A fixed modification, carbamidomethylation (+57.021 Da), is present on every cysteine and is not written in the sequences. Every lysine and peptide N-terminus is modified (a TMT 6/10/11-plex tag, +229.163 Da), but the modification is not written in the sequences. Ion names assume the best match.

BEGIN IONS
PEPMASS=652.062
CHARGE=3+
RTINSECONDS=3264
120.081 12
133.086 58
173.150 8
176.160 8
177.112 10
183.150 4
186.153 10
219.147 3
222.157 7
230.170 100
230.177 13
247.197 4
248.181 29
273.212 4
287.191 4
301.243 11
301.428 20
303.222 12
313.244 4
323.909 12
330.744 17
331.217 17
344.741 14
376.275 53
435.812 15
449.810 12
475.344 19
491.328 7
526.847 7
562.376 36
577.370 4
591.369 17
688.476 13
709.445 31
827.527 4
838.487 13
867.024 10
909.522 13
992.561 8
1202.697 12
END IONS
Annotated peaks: y1 +K = 376.275; y2 +V = 475.344; y3 +S = 562.376; y4 +F = 709.445; y5 +E = 838.487; y6 +A = 909.522; b1 +T = 331.217; b2 +K = 688.476; b2^2 = 344.741; b4^2 +PL = 449.810; y7-CH4SO = 992.561; y9-CH4SO = 1202.697; a1 = 303.222; imm F = 120.081; cleaved tag = 230.170
Suggested sequence: TKPLM(+15.99)AEFSVK (almost certain)
Mods: oxidation on M5 | Calculated monoisotopic mass: 1953.1578 Da | Backbone bonds with an ion: 9 of 10 | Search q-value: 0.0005 | Observed mass: 1953.164 Da | Residues whose order the peaks leave open: P3-L4

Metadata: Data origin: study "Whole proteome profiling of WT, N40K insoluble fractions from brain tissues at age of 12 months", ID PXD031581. This sample is of Mus musculus origin. Recorded for this sample: run type: fraction series; material: hippocampus; time: 12 months of age; extract: RIPA-insoluble fraction (8 M urea, 2% SDS); tmt mix: wild type and N40K transgenic; fraction: 32. Proteins were subjected to digestion with trypsin. For these measurements the instrument was Q Exactive HF and fragmentation was done by HCD.